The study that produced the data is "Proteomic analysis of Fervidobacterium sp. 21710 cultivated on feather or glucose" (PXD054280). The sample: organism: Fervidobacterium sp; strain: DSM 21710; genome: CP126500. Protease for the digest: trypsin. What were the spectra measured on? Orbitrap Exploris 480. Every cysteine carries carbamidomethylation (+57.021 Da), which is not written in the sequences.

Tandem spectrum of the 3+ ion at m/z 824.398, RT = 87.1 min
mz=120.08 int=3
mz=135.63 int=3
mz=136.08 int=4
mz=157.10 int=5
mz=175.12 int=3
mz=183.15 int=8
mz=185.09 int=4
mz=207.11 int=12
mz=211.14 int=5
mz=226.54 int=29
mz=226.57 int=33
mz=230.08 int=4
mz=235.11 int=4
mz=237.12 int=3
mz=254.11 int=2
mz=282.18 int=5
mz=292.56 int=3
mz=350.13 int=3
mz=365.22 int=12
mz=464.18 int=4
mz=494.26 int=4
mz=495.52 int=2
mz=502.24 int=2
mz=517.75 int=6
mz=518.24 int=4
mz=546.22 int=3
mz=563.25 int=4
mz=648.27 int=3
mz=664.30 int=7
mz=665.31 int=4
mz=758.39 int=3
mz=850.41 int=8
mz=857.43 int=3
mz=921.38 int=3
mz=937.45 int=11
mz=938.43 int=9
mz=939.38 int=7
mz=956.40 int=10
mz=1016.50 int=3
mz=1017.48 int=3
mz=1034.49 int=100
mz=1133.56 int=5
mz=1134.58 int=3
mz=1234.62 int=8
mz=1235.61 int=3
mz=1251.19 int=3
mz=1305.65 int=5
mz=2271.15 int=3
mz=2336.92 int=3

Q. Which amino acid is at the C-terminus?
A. Arginine [R].

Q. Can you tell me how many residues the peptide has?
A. Residue count: 21.

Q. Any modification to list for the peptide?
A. The answer is no.

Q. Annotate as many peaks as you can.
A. 175.12 y1 +R, 850.41 y6, 937.45 y7 +S, 1034.49 y8 +P, 517.75 y8++, 1133.56 y9 +V, 1234.62 y10 +T, 1305.65 y11 +A, 758.39 y13++ +PI, 235.11 b2 +SF, 350.13 b3 +D, 464.18 b4 +N, 563.25 b5 +V, 664.30 b6 +T, 956.40 b8 +YE, 1017.48 y8-NH3, 546.22 b5-NH3, 939.38 b8-NH3, 207.11 a2, 157.10 internal-PS-CO, 183.15 internal-PI-CO, 185.09 internal-PS, 211.14 internal-PI, 230.08 internal-DN, 282.18 internal-PIA, 120.08 imm. F, 136.08 imm. Y

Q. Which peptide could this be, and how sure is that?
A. SFDNVTYEPIATVPSSVYYYR
Conf.: 99%